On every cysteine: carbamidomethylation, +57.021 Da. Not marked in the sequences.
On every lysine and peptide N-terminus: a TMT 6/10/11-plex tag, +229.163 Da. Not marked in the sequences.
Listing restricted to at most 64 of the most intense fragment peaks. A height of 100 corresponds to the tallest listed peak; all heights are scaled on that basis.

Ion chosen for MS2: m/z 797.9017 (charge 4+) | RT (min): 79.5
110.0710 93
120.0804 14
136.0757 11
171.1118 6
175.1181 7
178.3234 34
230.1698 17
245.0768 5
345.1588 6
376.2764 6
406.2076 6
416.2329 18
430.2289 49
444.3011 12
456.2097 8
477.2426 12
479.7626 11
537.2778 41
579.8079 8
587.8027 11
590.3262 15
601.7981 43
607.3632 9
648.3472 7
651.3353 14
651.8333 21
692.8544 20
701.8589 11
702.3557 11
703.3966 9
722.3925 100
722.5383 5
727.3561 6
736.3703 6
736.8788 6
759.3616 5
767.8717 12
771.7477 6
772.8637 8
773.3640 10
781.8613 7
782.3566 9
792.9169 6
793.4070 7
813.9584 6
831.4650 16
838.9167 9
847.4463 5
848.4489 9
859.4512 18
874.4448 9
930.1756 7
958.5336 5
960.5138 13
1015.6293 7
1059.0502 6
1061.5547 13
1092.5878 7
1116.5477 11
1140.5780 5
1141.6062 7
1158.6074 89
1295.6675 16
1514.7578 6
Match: TLYDHVDEVTCLAFHPTEQILASGSR, 99%
Mods: only the fixed ones
Precursor mass error: -1.1 ppm
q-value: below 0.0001
Source protein: Cleavage stimulation factor subunit 1 (CSTF1, Q05048)
Protein positions: 168-193
Precursor neutral mass: 3187.578 Da
Residues the ladder does not order: T1-L2, L12-F14, S23-S25
What each peak is: immonium H = 110.0710 | immonium F = 120.0804 | immonium Y = 136.0757 | y1 = 175.1181 | tag ion = 230.1698 | int(DE) = 245.0768 | int(CLA) = 345.1588 | y4 = 406.2076 | y8++ = 416.2329 | b5++ = 430.2289 | b2 = 444.3011 | int(PTEQ) = 456.2097 | y5 = 477.2426 | b6++ = 479.7626 | b7++ = 537.2778 | y11++ = 579.8079 | y6 = 590.3262 | b8++ = 601.7981 | b3 = 607.3632 | y12++ = 648.3472 | b9++ = 651.3353 | b9++ 13C = 651.8333 | b10-H2O++ = 692.8544 | b10++ = 701.8589 | b10++ 13C = 702.3557 | y7 = 703.3966 | b4 = 722.3925 | b11-H2O++ = 772.8637 | b11-H2O++ 13C = 773.3640 | b11++ = 781.8613 | b11++ 13C = 782.3566 | prec-H2O++++ = 793.4070 | y8 = 831.4650 | b5 = 859.4512 | b6 = 958.5336 | y9 = 960.5138 | y10 = 1061.5547 | y11 = 1158.6074 | y12 = 1295.6675

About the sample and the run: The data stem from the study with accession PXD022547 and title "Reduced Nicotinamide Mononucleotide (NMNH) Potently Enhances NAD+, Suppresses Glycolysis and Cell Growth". The sample is from Homo sapiens. Sample conditions: material: cultured cells. Peptides were produced with trypsin as the protease. Acquisition: HCD on Orbitrap Fusion Lumos.